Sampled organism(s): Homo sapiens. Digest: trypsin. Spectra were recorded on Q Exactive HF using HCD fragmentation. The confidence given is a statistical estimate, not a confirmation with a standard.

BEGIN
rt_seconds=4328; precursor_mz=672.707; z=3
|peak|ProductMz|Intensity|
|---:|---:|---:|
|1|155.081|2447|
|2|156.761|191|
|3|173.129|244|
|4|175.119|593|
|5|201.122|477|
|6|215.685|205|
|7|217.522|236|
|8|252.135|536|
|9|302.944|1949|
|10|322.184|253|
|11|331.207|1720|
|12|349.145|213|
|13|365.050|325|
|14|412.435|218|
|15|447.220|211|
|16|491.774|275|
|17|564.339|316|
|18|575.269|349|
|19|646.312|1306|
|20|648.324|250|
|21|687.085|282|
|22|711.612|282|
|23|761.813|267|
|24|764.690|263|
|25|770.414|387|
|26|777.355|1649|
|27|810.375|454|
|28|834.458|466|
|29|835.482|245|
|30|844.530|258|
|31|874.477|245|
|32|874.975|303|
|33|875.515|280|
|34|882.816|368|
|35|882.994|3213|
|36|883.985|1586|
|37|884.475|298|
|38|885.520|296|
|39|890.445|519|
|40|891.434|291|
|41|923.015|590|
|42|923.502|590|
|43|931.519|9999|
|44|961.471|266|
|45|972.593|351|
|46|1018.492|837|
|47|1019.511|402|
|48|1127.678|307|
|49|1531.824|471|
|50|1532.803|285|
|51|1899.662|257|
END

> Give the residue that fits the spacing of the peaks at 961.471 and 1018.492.
Gap: 57.021 | Match: glycine (G) | Residue mass: 57.021

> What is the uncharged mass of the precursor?
From (m/z − 1.00728) × 3 we get 2015.099 Da.

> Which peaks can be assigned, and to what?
{"155.081": "b2", "175.119": "y1", "252.135": "b3", "331.207": "y3", "575.269": "y5", "646.312": "y6", "777.355": "y7", "834.458": "y16 2+", "874.477": "y17-NH3 2+", "874.975": "y17-NH3 2+ iso1", "882.994": "y17 2+", "885.520": "b9", "890.445": "y8", "923.015": "y18-NH3 2+", "931.519": "y18 2+", "961.471": "y9", "1018.492": "y10"}

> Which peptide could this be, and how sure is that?
GPPPPRLGLLGALMAEDGVR
Match confidence: very strong
Close rivals: none

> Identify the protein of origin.
Sentrin-specific protease 3 (SENP3, Q9H4L4), residues 191 to 210.

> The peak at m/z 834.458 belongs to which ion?
At m/z 834.458: y16 2+, corresponding to the last 16 residues (PRLGLLGALMAEDGVR), charge 2+.

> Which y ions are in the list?
y1, y3, y5, y6, y7, y8, y9, y10, y16, y17 and y18.

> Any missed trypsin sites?
The enzyme failed to cut after R6, giving a count of 1.